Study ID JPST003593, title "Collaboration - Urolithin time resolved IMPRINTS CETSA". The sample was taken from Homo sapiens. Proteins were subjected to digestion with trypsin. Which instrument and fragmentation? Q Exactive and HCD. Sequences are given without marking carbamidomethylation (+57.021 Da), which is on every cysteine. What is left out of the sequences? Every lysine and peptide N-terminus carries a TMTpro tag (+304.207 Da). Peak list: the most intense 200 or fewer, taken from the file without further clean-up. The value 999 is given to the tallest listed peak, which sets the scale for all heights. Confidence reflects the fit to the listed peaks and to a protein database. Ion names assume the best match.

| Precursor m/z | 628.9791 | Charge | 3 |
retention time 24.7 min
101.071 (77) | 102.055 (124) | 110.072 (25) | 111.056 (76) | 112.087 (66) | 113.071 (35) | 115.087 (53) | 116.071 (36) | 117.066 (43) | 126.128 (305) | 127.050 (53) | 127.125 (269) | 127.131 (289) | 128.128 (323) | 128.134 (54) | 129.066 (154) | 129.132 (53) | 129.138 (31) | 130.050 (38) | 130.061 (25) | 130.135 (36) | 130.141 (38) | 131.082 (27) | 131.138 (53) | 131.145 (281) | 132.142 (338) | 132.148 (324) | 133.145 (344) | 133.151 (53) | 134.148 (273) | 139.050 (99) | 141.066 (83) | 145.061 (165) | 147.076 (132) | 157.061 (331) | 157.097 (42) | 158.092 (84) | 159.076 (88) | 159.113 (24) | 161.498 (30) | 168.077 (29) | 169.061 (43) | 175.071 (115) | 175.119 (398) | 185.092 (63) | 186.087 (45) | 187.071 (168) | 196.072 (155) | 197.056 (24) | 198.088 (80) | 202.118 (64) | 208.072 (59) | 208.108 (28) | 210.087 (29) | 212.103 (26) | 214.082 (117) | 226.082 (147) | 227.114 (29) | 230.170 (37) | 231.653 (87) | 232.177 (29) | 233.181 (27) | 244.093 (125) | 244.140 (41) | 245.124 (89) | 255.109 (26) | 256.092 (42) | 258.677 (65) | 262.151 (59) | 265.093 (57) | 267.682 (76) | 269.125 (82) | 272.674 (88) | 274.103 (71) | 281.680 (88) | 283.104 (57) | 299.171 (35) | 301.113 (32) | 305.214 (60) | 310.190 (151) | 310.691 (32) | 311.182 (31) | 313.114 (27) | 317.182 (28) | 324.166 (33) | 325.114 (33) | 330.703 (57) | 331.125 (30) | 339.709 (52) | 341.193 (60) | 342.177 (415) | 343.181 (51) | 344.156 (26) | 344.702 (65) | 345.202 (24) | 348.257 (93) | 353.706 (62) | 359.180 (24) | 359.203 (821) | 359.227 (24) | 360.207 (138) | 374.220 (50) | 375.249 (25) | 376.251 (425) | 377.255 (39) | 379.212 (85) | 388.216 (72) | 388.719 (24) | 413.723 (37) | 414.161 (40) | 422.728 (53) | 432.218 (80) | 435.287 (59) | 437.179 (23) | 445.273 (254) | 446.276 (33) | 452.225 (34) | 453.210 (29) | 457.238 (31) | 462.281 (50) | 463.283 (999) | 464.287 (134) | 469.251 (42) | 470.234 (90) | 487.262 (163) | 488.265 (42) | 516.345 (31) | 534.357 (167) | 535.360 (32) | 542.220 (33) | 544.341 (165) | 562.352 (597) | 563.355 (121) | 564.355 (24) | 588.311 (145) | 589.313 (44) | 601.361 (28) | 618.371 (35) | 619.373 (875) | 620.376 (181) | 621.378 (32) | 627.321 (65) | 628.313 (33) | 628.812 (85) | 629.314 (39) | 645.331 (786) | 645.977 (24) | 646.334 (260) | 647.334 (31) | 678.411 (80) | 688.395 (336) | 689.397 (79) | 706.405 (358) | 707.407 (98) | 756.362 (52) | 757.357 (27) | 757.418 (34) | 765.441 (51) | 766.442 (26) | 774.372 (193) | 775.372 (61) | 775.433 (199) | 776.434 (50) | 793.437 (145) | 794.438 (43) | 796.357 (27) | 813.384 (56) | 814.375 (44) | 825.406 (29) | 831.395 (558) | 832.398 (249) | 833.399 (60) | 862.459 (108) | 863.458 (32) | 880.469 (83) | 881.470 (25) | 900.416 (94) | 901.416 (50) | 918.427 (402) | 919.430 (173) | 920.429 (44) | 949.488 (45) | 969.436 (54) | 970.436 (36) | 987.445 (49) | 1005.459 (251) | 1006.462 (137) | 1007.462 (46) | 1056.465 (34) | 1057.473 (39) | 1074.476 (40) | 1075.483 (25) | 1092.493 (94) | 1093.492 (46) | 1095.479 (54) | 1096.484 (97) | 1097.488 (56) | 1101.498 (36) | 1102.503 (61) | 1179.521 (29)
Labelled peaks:
175.119 → y1
262.151 → y2
359.203 → y3
487.262 → y4
588.311 → y5
645.331 → y6
774.372 → y7
831.395 → y8
918.427 → y9
1005.459 → y10
1092.493 → y11
1179.521 → y12
376.251 → b1
463.283 → b2
562.352 → b3
619.373 → b4
706.405 → b5
793.437 → b6
880.469 → b7
158.092 → y1-NH3
244.140 → y2-H2O
245.124 → y2-NH3
341.193 → y3-H2O
342.177 → y3-NH3
469.251 → y4-H2O
470.234 → y4-NH3
627.321 → y6-H2O
756.362 → y7-H2O
813.384 → y8-H2O
814.375 → y8-NH3
900.416 → y9-H2O
987.445 → y10-H2O
1074.476 → y11-H2O
445.273 → b2-H2O
544.341 → b3-H2O
601.361 → b4-H2O
688.395 → b5-H2O
775.433 → b6-H2O
862.459 → b7-H2O
949.488 → b8-H2O
348.257 → a1
435.287 → a2
534.357 → a3
678.411 → a5
765.441 → a6
117.066 → GS-CO internal
127.050 → GS-H2O internal
131.082 → GT-CO internal
141.066 → GT-H2O internal
145.061 → GS internal
147.076 → SS-CO internal
157.061 → SS-H2O internal
157.097 → VG internal
159.076 → GT internal
169.061 → GE-H2O internal
175.071 → SS internal
185.092 → PS internal
187.071 → GE internal
226.082 → GEG-H2O internal
244.093 → GEG internal
256.092 → SGE-H2O internal
274.103 → SGE internal
331.125 → SGEG internal
101.071 → Q immonium
102.055 → E immonium
112.087 → R-NH3 immonium
305.214 → tag ion
126.128 → reporter ion
127.125 → reporter ion
127.131 → reporter ion
128.128 → reporter ion
128.134 → reporter ion
129.132 → reporter ion
129.138 → reporter ion
130.135 → reporter ion
130.141 → reporter ion
131.138 → reporter ion
131.145 → reporter ion
132.142 → reporter ion
132.148 → reporter ion
133.145 → reporter ion
133.151 → reporter ion
134.148 → reporter ion
343.181 → y3-NH3 isotope
360.207 → y3 isotope
377.255 → b1 isotope
446.276 → b2-H2O isotope
464.287 → b2 isotope
488.265 → y4 isotope
535.360 → a3 isotope
563.355 → b3 isotope
564.355 → b3 2nd isotope
589.313 → y5 isotope
620.376 → b4 isotope
621.378 → b4 2nd isotope
646.334 → y6 isotope
647.334 → y6 2nd isotope
689.397 → b5-H2O isotope
707.407 → b5 isotope
766.442 → a6 isotope
775.372 → y7 isotope
776.434 → b6-H2O isotope
794.438 → b6 isotope
832.398 → y8 isotope
833.399 → y8 2nd isotope
863.458 → b7-H2O isotope
881.470 → b7 isotope
901.416 → y9-H2O isotope
919.430 → y9 isotope
920.429 → y9 2nd isotope
1006.462 → y10 isotope
1007.462 → y10 2nd isotope
1075.483 → y11-H2O isotope
1093.492 → y11 isotope
Proposed peptide: ASVGSSSSSGEGTQPSR
Probability: 0.99
Next best: none
Formula: C68[13C]7H126N22[15N]2O32; Precursor mass error: +0.5 ppm; Bond coverage: 16 of 16; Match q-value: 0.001; Protein's organism: Homo sapiens